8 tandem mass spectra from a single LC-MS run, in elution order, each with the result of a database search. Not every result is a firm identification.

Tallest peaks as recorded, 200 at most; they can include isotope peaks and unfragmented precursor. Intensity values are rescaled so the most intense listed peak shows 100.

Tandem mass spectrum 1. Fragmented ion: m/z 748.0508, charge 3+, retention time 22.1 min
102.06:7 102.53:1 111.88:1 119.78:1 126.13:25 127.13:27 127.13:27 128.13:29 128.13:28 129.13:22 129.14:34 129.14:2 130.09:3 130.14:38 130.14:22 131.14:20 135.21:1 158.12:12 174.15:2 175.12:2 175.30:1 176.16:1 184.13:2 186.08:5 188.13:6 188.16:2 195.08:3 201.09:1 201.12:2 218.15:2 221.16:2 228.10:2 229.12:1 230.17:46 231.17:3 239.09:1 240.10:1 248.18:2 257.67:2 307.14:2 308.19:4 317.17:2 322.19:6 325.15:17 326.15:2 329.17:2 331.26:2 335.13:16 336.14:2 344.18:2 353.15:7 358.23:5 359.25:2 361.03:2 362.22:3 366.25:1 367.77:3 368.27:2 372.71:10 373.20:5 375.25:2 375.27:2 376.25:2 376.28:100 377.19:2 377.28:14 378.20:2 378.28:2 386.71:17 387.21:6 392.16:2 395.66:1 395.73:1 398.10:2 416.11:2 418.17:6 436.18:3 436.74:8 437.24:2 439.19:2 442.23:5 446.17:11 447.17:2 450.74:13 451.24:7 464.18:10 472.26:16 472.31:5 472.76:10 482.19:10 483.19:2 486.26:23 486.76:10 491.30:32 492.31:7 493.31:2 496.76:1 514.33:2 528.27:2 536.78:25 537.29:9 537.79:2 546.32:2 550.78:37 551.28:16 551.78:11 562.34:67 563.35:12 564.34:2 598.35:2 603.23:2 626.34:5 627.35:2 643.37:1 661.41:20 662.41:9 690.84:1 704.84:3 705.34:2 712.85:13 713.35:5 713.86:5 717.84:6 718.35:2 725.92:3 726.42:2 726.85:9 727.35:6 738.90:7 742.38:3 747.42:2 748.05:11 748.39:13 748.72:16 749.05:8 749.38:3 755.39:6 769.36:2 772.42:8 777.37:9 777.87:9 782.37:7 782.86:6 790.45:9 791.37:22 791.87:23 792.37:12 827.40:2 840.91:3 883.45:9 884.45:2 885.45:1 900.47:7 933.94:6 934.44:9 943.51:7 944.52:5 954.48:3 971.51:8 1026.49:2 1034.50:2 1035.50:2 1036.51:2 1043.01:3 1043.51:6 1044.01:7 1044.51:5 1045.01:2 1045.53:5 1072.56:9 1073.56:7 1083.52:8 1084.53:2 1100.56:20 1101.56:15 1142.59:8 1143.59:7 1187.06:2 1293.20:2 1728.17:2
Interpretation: (tmt)-QREEQAEPD(-h2o)GTEVADK(tmt) (80%); alternatively (tmt)-QREEQAEPDGT(-h2o)EVADK(tmt) (10%); alternatively other (10%)
Labelled peaks, assuming the first:
immonium E: 102.06
tag reporter: 126.13
tag reporter: 127.13
tag reporter: 127.13
tag reporter: 128.13
tag reporter: 128.13
tag reporter: 129.13
tag reporter: 129.14
tag reporter: 129.14
tag reporter: 130.14
tag reporter: 130.14
tag reporter: 131.14
internal-PD(-h2o): 195.08
internal-AE: 201.09
internal-EV-CO: 201.12
internal-EV: 229.12
intact tag: 230.17
intact tag isotope: 231.17
b2++: 257.67
b3++: 322.19
internal-PD(-h2o)GT: 353.15
b1: 358.23
y1-NH3: 359.25
y1: 376.28
y1 isotope: 377.28
b4-NH3++: 378.20
y1 2nd isotope: 378.28
b4++: 386.71
b4++ isotope: 387.21
y5++: 395.73
b5-NH3++: 442.23
b5++: 450.74
b5++ isotope: 451.24
internal-PD(-h2o)GTE: 482.19
internal-PD(-h2o)GTE isotope: 483.19
b6++: 486.26
b6++ isotope: 486.76
y2: 491.30
y2 isotope: 492.31
y2 2nd isotope: 493.31
b2: 514.33
b7++: 550.78
b7++ isotope: 551.28
b7++ 2nd isotope: 551.78
y3: 562.34
y3 isotope: 563.35
y3 2nd isotope: 564.34
b3-NH3: 626.34
b3-NH3 isotope: 627.35
b3: 643.37
y4: 661.41
y4 isotope: 662.41
b11-H2O++: 717.84
b11-H2O++ isotope: 718.35
b11++: 726.85
b11++ isotope: 727.35
precursor-NH3+++: 742.38
precursor+++: 748.05
precursor+++ isotope: 748.39
precursor+++ 2nd isotope: 748.72
precursor+++ 3rd isotope: 749.05
b4-NH3: 755.39
b4: 772.42
b12-H2O++: 782.37
b12-H2O++ isotope: 782.86
y5: 790.45
b12++: 791.37
b12++ isotope: 791.87
b12++ 2nd isotope: 792.37
b13++: 840.91
b5-NH3: 883.45
b5-NH3 isotope: 884.45
b5-NH3 2nd isotope: 885.45
b5: 900.47
b15++: 933.94
y15-NH3++: 934.44
a6: 943.51
a6 isotope: 944.52
b6-NH3: 954.48
b6: 971.51
y8: 1045.53
a7: 1072.56
a7 isotope: 1073.56
b7-NH3: 1083.52
b7-NH3 isotope: 1084.53
b7: 1100.56
b7 isotope: 1101.56
y9: 1142.59
y9 isotope: 1143.59

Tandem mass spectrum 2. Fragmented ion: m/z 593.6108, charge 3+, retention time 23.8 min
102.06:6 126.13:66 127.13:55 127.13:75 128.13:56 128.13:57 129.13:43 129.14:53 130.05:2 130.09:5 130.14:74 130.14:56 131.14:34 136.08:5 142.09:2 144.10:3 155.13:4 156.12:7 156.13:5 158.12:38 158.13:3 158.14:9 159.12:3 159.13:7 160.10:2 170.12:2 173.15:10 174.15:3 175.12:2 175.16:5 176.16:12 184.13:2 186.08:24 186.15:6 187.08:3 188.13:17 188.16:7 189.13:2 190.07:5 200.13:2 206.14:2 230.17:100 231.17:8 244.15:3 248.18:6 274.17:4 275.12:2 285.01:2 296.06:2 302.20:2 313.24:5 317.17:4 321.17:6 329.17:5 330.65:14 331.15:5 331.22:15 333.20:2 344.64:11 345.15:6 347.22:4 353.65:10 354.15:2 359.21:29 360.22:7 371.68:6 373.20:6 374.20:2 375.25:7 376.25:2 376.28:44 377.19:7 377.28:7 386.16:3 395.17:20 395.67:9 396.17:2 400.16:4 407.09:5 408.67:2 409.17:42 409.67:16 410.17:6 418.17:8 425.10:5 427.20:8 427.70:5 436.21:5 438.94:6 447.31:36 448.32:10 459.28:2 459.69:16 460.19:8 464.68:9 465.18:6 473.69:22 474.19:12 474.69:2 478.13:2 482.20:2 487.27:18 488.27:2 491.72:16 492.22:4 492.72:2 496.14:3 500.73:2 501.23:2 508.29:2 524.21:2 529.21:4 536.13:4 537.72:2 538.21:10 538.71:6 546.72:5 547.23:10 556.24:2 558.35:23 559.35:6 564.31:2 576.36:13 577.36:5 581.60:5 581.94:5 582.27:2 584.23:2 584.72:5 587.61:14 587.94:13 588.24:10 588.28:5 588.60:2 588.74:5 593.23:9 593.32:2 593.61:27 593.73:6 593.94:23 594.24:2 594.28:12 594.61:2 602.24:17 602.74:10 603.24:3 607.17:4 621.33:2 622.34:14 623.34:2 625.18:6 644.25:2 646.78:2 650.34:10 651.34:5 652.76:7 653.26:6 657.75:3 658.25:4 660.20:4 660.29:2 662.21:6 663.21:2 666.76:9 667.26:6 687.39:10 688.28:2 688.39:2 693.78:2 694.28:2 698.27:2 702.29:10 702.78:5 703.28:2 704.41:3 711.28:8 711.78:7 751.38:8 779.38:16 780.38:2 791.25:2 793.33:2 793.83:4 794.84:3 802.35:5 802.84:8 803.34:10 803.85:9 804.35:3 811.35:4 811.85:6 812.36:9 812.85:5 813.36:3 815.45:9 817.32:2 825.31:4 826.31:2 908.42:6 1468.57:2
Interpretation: (tmt)-EQYEEEQEAK(tmt) and a calcium ion in place of two protons (+37.947 Da), position not fixed by the fragments (90%)
Labelled peaks:
immonium E: 102.06
tag reporter: 126.13
tag reporter: 127.13
tag reporter: 127.13
tag reporter: 128.13
tag reporter: 128.13
tag reporter: 129.13
tag reporter: 129.14
tag reporter: 130.14
tag reporter: 130.14
tag reporter: 131.14
immonium Y: 136.08
intact tag: 230.17
intact tag isotope: 231.17
a1: 331.22
b1: 359.21
b1 isotope: 360.22
y1: 376.28
y1 isotope: 377.28
internal-EE(ca)Q-H2O: 407.09
internal-EE(ca)Q: 425.10
y5-H2O++: 427.20
y5-H2O++ isotope: 427.70
y5++: 436.21
y2: 447.31
y2 isotope: 448.32
a2: 459.28
b2: 487.27
b2 isotope: 488.27
y6-H2O++: 491.72
y6-H2O++ isotope: 492.22
y6-H2O++ 2nd isotope: 492.72
internal-E(ca)QEA: 496.14
y6++: 500.73
y6++ isotope: 501.23
y7-H2O++: 556.24
y3-H2O: 558.35
y3-H2O isotope: 559.35
y3: 576.36
y3 isotope: 577.36
precursor-H2O+++: 587.61
precursor-H2O+++ isotope: 587.94
precursor-H2O+++ 2nd isotope: 588.28
precursor+++: 593.61
precursor+++ isotope: 593.94
precursor+++ 2nd isotope: 594.28
precursor+++ 3rd isotope: 594.61
a3: 622.34
a3 isotope: 623.34
y8++: 646.78
b3: 650.34
b3 isotope: 651.34
y4-NH3: 687.39
y4-NH3 isotope: 688.39
y4: 704.41
a4: 751.38
b4: 779.38
b4 isotope: 780.38
b5: 908.42

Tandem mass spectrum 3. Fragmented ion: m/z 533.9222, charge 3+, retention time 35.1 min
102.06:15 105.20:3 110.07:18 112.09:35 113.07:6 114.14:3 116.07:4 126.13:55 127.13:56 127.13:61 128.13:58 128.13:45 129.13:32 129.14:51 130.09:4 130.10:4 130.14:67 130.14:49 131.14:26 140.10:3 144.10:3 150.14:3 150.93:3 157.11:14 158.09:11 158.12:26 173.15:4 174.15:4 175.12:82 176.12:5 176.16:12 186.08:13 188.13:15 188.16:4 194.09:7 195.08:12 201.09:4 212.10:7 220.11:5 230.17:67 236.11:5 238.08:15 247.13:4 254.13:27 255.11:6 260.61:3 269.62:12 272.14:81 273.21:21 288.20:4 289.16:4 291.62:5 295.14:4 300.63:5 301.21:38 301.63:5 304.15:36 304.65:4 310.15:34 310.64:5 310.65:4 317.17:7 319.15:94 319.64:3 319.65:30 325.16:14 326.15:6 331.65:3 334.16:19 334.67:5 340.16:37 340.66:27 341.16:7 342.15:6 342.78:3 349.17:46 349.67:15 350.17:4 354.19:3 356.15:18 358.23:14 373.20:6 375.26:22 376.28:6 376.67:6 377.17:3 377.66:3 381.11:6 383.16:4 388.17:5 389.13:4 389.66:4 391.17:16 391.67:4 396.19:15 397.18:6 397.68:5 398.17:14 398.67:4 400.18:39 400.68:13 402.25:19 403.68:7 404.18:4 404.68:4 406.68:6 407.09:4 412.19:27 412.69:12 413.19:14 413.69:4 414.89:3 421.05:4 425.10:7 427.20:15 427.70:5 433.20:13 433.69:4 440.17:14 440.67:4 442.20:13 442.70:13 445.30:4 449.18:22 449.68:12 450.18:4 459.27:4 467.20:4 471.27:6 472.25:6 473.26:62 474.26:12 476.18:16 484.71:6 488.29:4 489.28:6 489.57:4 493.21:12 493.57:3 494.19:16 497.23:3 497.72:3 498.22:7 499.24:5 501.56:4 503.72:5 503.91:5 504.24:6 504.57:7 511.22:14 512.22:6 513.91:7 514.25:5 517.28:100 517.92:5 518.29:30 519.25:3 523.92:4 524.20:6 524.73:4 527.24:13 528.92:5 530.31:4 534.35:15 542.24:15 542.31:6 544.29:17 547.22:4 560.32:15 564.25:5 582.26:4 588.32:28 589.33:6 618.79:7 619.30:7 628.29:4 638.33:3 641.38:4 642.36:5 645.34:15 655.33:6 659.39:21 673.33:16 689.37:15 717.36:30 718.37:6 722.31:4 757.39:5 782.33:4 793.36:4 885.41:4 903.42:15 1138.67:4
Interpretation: (tmt)-ATDAEADVASLNR and a calcium ion in place of two protons (+37.947 Da), position not fixed by the fragments (90%)
Labelled peaks:
immonium E: 102.06
immonium R-NH3: 112.09
tag reporter: 126.13
tag reporter: 127.13
tag reporter: 127.13
tag reporter: 128.13
tag reporter: 128.13
tag reporter: 129.13
tag reporter: 129.14
tag reporter: 130.14
tag reporter: 130.14
tag reporter: 131.14
y1-H2O: 157.11
y1-NH3: 158.09
y1: 175.12
y1 isotope: 176.12
intact tag: 230.17
y2-NH3: 272.14
a1: 273.21
y2: 289.16
b1: 301.21
y7-NH3++: 398.17
y7-NH3++ isotope: 398.67
b2: 402.25
y7++: 406.68
internal-AEAD(ca): 425.10
y8-H2O++: 433.20
y8-H2O++ isotope: 433.69
y8++: 442.20
y8++ isotope: 442.70
y4-H2O: 471.27
y4-NH3: 472.25
y4: 489.28
y9-H2O++: 497.72
b3: 517.28
b3 isotope: 518.29
y10++: 542.24
y5-H2O: 542.31
y5: 560.32
b4: 588.32
b4 isotope: 589.33
y6-H2O: 641.38
y6-NH3: 642.36
y6: 659.39
a5: 689.37
b5: 717.36
b5 isotope: 718.37

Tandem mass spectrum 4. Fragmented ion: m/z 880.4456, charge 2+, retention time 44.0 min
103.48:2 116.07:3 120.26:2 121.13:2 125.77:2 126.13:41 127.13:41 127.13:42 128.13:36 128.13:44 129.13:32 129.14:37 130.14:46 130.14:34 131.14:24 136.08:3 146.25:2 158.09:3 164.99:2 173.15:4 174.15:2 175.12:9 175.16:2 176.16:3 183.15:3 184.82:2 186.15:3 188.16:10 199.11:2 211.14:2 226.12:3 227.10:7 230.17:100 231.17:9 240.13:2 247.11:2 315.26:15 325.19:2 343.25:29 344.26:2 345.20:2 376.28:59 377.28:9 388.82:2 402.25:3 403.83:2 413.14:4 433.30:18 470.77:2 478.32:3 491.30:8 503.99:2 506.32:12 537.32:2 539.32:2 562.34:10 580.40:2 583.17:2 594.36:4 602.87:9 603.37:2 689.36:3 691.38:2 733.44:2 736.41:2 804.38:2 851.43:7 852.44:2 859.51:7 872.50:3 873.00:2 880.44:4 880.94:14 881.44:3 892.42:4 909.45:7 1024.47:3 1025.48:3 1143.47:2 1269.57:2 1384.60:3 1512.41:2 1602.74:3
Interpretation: (tmt)-LYTEDW(diox)EADK(tmt) (90%)
Monoisotopic mass: 1758.8718 Da
Share of listed intensity explained: 79%
Cleavages seen: 8 of 9
Labelled peaks:
tag reporter: 126.13
tag reporter: 127.13
tag reporter: 127.13
tag reporter: 128.13
tag reporter: 128.13
tag reporter: 129.13
tag reporter: 129.14
tag reporter: 130.14
tag reporter: 130.14
tag reporter: 131.14
immonium Y: 136.08
intact tag: 230.17
intact tag isotope: 231.17
a1: 315.26
b1: 343.25
b1 isotope: 344.26
y1: 376.28
y1 isotope: 377.28
a2: 478.32
y2: 491.30
b2: 506.32
y3: 562.34
y4: 691.38
b4: 736.41
b5: 851.43
b5 isotope: 852.44
precursor++: 880.44
y5-NH3: 892.42
y5: 909.45
y6: 1024.47
y6 isotope: 1025.48
b9: 1384.60

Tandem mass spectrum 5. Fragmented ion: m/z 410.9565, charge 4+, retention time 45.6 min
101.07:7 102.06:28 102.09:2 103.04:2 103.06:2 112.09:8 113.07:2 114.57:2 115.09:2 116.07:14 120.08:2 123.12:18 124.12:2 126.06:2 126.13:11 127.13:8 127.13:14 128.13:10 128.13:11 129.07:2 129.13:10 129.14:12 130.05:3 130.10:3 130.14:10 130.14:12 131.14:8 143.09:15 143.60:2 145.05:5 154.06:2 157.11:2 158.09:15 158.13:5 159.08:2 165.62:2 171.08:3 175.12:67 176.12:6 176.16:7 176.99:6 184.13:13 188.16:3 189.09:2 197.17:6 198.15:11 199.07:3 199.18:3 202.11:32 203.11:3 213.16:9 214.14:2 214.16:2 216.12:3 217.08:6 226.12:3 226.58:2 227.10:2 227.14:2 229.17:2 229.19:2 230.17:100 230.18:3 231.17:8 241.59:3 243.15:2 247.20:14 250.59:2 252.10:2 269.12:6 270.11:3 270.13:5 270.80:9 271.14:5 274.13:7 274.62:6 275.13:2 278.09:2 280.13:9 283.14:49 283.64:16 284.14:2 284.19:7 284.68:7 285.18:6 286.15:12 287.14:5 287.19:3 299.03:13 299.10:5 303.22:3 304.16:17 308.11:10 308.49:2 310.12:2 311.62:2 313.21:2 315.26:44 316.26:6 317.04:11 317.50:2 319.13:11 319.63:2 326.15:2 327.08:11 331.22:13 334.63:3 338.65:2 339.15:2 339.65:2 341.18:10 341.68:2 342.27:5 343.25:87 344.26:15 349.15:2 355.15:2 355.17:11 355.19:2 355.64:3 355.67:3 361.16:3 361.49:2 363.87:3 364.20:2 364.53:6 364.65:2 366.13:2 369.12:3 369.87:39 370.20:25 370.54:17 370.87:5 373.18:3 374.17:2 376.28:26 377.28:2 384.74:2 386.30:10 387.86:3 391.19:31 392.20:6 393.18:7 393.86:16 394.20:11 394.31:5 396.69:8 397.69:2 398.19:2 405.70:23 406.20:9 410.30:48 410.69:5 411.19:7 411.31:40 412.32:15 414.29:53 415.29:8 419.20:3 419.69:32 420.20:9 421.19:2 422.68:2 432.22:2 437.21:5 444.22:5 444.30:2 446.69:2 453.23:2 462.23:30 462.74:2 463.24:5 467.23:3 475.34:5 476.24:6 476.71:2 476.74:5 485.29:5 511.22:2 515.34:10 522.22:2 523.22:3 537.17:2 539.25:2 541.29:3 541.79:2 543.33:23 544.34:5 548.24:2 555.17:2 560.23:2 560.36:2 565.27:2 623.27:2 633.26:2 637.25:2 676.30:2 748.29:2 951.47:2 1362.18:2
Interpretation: (tmt)-IAEQELLDASER with a calcium ion in place of two protons (+37.947 Da) (unlocalised) (90%)
Labelled peaks:
immonium Q: 101.07
immonium E: 102.06
immonium E isotope: 103.06
immonium R-NH3: 112.09
tag reporter: 126.13
tag reporter: 127.13
tag reporter: 127.13
tag reporter: 128.13
tag reporter: 128.13
tag reporter: 129.13
tag reporter: 129.14
tag reporter: 130.14
tag reporter: 130.14
tag reporter: 131.14
y1-H2O: 157.11
y1-NH3: 158.09
y1: 175.12
y1 isotope: 176.12
intact tag: 230.17
intact tag isotope: 231.17
y2-H2O: 286.15
y2-NH3: 287.14
y5-H2O++: 299.10
y2: 304.16
y5++: 308.11
a1: 315.26
a1 isotope: 316.26
b1: 343.25
b1 isotope: 344.26
y6-H2O++: 355.64
y6++: 364.65
y3-H2O: 373.18
y3-NH3: 374.17
a2: 386.30
y3: 391.19
y3 isotope: 392.20
b2: 414.29
b2 isotope: 415.29
y7++: 421.19
y4-H2O: 444.22
y4: 462.23
y4 isotope: 463.24
y8-H2O++: 476.71
a3: 515.34
b3: 543.33
b3 isotope: 544.34

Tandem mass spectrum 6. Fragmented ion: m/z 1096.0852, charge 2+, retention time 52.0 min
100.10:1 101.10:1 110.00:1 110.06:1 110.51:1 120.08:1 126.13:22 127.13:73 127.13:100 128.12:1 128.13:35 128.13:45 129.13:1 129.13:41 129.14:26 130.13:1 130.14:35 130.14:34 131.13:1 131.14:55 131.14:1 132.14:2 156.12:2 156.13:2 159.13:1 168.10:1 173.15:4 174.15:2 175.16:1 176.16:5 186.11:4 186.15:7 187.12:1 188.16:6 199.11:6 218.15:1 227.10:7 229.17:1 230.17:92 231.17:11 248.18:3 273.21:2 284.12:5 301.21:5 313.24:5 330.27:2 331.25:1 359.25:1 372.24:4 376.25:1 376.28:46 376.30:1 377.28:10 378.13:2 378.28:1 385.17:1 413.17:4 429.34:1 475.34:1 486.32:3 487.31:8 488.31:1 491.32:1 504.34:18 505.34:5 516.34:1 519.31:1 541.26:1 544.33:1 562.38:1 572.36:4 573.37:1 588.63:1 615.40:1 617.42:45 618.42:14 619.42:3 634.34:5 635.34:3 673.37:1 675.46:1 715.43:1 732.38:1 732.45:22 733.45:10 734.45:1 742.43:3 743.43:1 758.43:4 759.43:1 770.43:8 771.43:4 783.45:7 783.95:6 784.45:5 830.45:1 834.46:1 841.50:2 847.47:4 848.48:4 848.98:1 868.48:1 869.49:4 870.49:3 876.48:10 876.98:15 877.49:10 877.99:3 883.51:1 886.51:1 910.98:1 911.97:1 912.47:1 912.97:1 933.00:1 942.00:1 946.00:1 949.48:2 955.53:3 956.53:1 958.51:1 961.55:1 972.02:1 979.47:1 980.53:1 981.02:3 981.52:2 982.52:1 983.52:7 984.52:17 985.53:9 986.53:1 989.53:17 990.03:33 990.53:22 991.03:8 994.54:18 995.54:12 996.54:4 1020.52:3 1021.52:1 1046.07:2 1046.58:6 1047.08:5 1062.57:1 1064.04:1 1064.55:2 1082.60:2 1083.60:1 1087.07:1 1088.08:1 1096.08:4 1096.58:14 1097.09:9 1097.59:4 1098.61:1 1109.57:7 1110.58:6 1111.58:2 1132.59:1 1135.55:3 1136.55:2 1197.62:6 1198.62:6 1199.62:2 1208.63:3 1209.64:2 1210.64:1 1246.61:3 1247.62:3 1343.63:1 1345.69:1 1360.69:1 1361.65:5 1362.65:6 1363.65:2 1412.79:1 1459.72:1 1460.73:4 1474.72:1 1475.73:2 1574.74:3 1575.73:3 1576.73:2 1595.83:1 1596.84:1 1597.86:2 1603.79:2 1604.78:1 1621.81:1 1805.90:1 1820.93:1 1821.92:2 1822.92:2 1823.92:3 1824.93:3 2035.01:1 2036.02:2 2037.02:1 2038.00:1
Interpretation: (tmt)-IPEGEK(succ)VDFDDIQK(tmt) (90%)
Monoisotopic mass: 2190.1462 Da
Share of listed intensity explained: 67%
Cleavages seen: 8 of 13
From protein: Troponin T, fast skeletal muscle (Tnnt3, Q9QZ47)
Protein positions: 62-75
Labelled peaks:
immonium F: 120.08
tag reporter: 126.13
tag reporter: 127.13
tag reporter: 127.13
tag reporter: 128.12
tag reporter: 128.13
tag reporter: 128.13
tag reporter: 129.13
tag reporter: 129.13
tag reporter: 129.14
tag reporter: 130.13
tag reporter: 130.14
tag reporter: 130.14
tag reporter: 131.13
tag reporter: 131.14
tag reporter: 131.14
tag reporter isotope: 132.14
intact tag: 230.17
intact tag isotope: 231.17
internal-PEG: 284.12
y1-NH3: 359.25
y1: 376.28
y1 isotope: 377.28
internal-DFD: 378.13
y1 2nd isotope: 378.28
internal-PEGE: 413.17
y2-H2O: 486.32
y2-NH3: 487.31
y2-NH3 isotope: 488.31
y2: 504.34
y2 isotope: 505.34
y3: 617.42
y3 isotope: 618.42
y3 2nd isotope: 619.42
y4: 732.45
y4 isotope: 733.45
y4 2nd isotope: 734.45
y5-NH3: 830.45
y5: 847.47
y5 isotope: 848.48
a6: 955.53
a6 isotope: 956.53
b6: 983.52
y6: 994.54
y6 isotope: 995.54
y6 2nd isotope: 996.54
b7: 1082.60
b7 isotope: 1083.60
precursor-H2O++: 1087.07
precursor++: 1096.08
y7: 1109.57
y7 isotope: 1110.58
y7 2nd isotope: 1111.58
b8: 1197.62
b8 isotope: 1198.62
b8 2nd isotope: 1199.62
y8: 1208.63
y8 isotope: 1209.64
y8 2nd isotope: 1210.64
b10: 1459.72
b11: 1574.74

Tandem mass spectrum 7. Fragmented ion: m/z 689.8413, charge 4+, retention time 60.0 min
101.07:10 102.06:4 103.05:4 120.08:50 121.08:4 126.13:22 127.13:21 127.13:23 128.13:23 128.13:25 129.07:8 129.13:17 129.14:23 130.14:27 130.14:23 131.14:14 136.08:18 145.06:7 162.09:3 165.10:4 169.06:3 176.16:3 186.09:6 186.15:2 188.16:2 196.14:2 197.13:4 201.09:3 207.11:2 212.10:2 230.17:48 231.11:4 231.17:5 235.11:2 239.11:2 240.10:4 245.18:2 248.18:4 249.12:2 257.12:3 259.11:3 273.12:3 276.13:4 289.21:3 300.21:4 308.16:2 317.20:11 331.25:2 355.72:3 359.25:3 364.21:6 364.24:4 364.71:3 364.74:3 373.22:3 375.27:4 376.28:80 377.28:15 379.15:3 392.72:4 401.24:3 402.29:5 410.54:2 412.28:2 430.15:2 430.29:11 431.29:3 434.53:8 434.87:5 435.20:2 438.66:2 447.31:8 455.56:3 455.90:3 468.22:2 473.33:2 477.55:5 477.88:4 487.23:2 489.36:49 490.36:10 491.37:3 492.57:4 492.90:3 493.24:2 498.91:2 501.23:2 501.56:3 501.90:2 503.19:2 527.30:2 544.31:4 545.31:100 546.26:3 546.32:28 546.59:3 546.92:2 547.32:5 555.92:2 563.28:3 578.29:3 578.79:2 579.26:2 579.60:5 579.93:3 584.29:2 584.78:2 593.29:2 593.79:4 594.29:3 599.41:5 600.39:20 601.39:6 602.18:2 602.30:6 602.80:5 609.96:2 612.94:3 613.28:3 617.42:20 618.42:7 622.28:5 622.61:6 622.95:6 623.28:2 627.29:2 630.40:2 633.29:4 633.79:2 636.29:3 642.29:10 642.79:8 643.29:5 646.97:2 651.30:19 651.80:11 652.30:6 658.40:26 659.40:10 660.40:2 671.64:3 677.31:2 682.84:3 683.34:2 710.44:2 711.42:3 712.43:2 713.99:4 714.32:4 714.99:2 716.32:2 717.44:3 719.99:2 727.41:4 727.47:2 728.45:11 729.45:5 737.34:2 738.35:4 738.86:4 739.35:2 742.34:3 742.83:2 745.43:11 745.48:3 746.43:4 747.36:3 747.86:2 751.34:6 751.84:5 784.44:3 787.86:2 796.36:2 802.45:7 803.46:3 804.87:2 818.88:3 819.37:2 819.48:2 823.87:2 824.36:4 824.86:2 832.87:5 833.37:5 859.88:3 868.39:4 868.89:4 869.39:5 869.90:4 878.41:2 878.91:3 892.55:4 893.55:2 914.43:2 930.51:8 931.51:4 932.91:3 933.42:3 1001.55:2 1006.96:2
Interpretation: unknown

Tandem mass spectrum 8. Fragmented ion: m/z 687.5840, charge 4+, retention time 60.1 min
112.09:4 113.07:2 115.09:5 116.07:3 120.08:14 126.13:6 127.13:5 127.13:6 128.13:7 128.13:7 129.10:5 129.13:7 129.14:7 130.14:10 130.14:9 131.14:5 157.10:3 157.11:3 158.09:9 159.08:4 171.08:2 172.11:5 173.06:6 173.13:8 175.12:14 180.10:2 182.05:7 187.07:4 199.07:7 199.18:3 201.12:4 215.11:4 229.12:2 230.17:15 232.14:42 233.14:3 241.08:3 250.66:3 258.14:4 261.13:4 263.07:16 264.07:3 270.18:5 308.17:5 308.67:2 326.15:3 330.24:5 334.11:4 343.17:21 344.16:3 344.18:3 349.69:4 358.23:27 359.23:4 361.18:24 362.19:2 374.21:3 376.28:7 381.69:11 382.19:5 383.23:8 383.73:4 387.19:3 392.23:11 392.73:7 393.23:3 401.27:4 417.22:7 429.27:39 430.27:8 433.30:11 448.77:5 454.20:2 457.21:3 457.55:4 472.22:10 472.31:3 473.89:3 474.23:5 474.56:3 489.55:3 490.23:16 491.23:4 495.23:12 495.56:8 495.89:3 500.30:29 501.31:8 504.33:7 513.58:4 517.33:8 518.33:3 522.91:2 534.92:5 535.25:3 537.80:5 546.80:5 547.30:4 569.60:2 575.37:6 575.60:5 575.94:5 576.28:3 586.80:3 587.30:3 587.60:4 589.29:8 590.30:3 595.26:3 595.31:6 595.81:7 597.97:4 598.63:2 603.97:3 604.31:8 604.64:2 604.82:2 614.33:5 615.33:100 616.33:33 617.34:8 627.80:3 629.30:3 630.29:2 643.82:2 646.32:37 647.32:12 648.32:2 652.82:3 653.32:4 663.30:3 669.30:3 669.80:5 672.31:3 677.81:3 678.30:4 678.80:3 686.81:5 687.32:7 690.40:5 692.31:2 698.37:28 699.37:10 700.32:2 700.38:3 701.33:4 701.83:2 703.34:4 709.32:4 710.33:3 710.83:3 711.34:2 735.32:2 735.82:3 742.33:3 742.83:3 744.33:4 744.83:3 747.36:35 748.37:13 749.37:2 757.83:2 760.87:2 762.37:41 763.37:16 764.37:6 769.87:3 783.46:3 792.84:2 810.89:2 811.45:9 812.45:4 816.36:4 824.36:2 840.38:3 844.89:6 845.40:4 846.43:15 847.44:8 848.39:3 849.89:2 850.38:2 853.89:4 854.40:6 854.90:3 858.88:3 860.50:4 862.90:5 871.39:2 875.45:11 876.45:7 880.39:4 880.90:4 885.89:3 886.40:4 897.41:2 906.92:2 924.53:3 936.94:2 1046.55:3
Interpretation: (tmt)-QAADM(ox)ILLDDNFASIVTGVEEGR + a calcium ion in place of two protons (+37.947 Da) (site open) (90%)
Labelled peaks:
immonium R-NH3: 112.09
immonium F: 120.08
tag reporter: 126.13
tag reporter: 127.13
tag reporter: 127.13
tag reporter: 128.13
tag reporter: 128.13
internal-GV-CO: 129.10
tag reporter: 129.13
tag reporter: 129.14
tag reporter: 130.14
tag reporter: 130.14
tag reporter: 131.14
internal-GV: 157.10
y1-H2O: 157.11
y1-NH3: 158.09
internal-AS: 159.08
internal-SI-CO: 173.13
y1: 175.12
internal-AD: 187.07
internal-SI: 201.12
y2-NH3: 215.11
internal-VE: 229.12
intact tag: 230.17
y2: 232.14
y2 isotope: 233.14
internal-VTG: 258.14
internal-M(ox)I: 261.13
internal-DM(ox): 263.07
internal-DM(ox) isotope: 264.07
a1: 330.24
internal-ADM(ox): 334.11
y3-H2O: 343.17
y3-NH3: 344.16
y3-H2O isotope: 344.18
b1: 358.23
b1 isotope: 359.23
y3: 361.18
y3 isotope: 362.19
internal-M(ox)IL: 374.21
internal-TGVE: 387.19
a2: 401.27
b2: 429.27
b2 isotope: 430.27
y4-H2O: 472.22
a3: 472.31
y4: 490.23
y4 isotope: 491.23
b3: 500.30
b3 isotope: 501.31
y5: 589.29
y5 isotope: 590.30
b4: 615.33
b4 isotope: 616.33
b4 2nd isotope: 617.34
y6-NH3: 629.30
y6: 646.32
y6 isotope: 647.32
y6 2nd isotope: 648.32
b5-CH4SO: 698.37
b5-CH4SO isotope: 699.37
b5-CH4SO 2nd isotope: 700.38
y7: 747.36
y7 isotope: 748.37
y7 2nd isotope: 749.37
b5: 762.37
b5 isotope: 763.37
b5 2nd isotope: 764.37
b6-CH4SO: 811.45
b6-CH4SO isotope: 812.45
y8: 846.43
y8 isotope: 847.44
y16-H2O++: 871.39
b6: 875.45
b6 isotope: 876.45
y16++: 880.39
y16++ isotope: 880.90
b7-CH4SO: 924.53
y17++: 936.94
y10: 1046.55

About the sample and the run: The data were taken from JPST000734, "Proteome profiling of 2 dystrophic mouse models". Sample origin: Mus musculus. Sample conditions: strain: C57BL/6 background; material: tibialis anterior muscle; health: mixed: healthy and Duchenne muscular dystrophy models; time: 80 weeks of age; multiplexed genotypes: wild type, mdx, mdx52 (3 mice each); fraction: IEF fraction 03. The protein sample was treated with trypsin for digestion. Fragmentation was carried out by HCD, with Q Exactive as the instrument.